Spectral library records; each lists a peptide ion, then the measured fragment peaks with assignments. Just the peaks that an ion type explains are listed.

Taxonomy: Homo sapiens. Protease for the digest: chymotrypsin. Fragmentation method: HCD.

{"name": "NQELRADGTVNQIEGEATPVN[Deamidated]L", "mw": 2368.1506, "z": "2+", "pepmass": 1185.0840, "mz": [169.134, 197.129, 243.109, 247.129, 298.177, 312.156, 346.198, 359.157, 372.152, 413.204, 425.241, 443.252, 485.237, 544.299, 597.326, 641.338, 663.826, 712.374, 720.367, 783.390, 784.889, 801.401, 813.400, 827.403, 869.412, 877.921, 884.425, 904.933, 913.439, 930.444, 954.959, 963.963, 985.472, 1053.520, 1056.545, 1084.541, 1198.584, 1298.648, 1326.644, 1411.731, 1422.706, 1439.727, 1568.770, 1625.790, 1754.834, 1825.871, 1898.926, 1908.909, 1909.906, 1926.919], "intensity": [17, 25, 6, 5, 4, 20, 3, 3, 2, 4, 3, 100, 3, 22, 3, 6, 9, 4, 5, 3, 4, 4, 2, 17, 2, 5, 3, 3, 5, 4, 4, 5, 6, 2, 4, 22, 10, 2, 13, 6, 2, 23, 19, 3, 12, 11, 4, 6, 8, 30], "ann": ["int PV-CO", "int PV", "b2", "y2", "int TPV", "int PVN[Deamidated]", "y3", "int GEAT", "b3", "int TPVN[Deamidated]", "y4-H2O", "y4", "b4", "y5", "y6-H2O", "b5", "b12++", "b6", "b13++", "y8-H2O", "b14++", "y8", "b15++", "b7", "b16-NH3++", "b16++", "b8", "b17-NH3++", "b17++", "y9", "b18-H2O++", "b18++", "b9", "b20-NH3++", "a10", "b10", "b11", "a12", "b12", "a13", "b13-NH3", "b13", "b14", "b15", "b16", "b17", "a18", "b18-H2O", "b18-NH3", "b18"]}
How sure: 0.95

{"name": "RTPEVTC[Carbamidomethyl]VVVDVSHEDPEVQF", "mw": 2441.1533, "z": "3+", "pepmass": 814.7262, "mz": [159.113, 166.087, 187.108, 201.124, 227.103, 228.135, 276.135, 277.119, 294.146, 326.172, 454.231, 469.169, 472.239, 521.773, 619.311, 684.370, 844.401, 854.922, 903.430, 912.436, 943.469, 960.962, 1016.479, 1025.484, 1042.537, 1075.018, 1139.047, 1141.607, 1256.633, 1355.702, 1442.736], "intensity": [10, 10, 17, 10, 6, 10, 31, 26, 19, 4, 4, 4, 4, 5, 4, 6, 6, 13, 4, 77, 13, 6, 5, 100, 11, 41, 6, 7, 11, 8, 10], "ann": ["int VS-CO", "y1", "int VS", "int VT", "int PE", "int VQ", "y2-H2O", "y2-NH3", "y2", "int PEV", "int PEVQ", "int SHED", "b8++", "b9++", "y5", "b6", "b7", "b15++", "b16-H2O++", "b16++", "b8", "b17++", "b18-H2O++", "b18++", "b9", "b19++", "b20++", "b10", "b11", "b12", "b13"]}
How sure: 0.99